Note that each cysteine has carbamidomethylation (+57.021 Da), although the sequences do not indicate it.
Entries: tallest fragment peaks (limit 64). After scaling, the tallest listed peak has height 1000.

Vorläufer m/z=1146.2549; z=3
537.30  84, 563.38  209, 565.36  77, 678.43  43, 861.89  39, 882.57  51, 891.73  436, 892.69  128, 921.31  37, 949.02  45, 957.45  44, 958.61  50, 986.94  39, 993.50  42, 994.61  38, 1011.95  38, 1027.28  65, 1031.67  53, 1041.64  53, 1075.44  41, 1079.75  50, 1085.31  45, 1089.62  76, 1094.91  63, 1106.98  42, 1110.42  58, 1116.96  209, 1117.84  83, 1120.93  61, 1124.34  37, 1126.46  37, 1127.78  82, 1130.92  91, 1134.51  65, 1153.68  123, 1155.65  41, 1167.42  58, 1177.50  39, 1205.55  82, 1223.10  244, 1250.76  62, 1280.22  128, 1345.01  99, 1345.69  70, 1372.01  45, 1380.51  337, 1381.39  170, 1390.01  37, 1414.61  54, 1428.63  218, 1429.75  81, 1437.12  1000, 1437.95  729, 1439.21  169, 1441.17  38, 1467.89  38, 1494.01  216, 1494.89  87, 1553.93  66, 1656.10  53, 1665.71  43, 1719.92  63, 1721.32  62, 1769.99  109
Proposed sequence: SLNHILAEDIVATYDIPRFDKSPYDGFAIR 90%
Calculated monoisotopic mass: 3435.7463 Da | Intensity explained: 48% | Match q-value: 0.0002 | Protein: Molybdopterin molybdenumtransferase (moeA, P65407) | Precursor neutral mass: 3435.743 Da | Order taken from the database: S1-I5, L6-A7, I10-V11, A12-Y14, I16-F19, K21-D25, G26-R30
Peak labels:
a(5): 537.30
y(5): 563.38
b(5): 565.36
y(15)^2+: 891.73
y(16)^2+: 949.02
b(9): 993.50
b(19)^2+: 1085.31
b(10)-NH3: 1089.62
y(19)^2+: 1116.96
y(10): 1153.68
b(11): 1205.55
y(21)^2+: 1223.10
y(22)^2+: 1280.22
y(23)^2+: 1345.01
y(24)^2+ or b(24)^2+: 1380.51
b(25)-H2O^2+ or y(25)-NH3^2+: 1428.63
y(25)^2+: 1437.12

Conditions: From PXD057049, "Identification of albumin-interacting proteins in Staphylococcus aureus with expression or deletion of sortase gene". The sample was prepared from Staphylococcus aureus. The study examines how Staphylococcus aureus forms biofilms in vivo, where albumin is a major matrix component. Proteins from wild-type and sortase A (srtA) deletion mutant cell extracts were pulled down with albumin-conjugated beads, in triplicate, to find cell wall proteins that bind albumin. Sample details: genotype: wild type; treatment: albumin bait; extract: albumin pull-down. Digestion of the proteins employed trypsin. Setup: LTQ Orbitrap Elite, CID. Fragment tolerance: 0.5 m/z.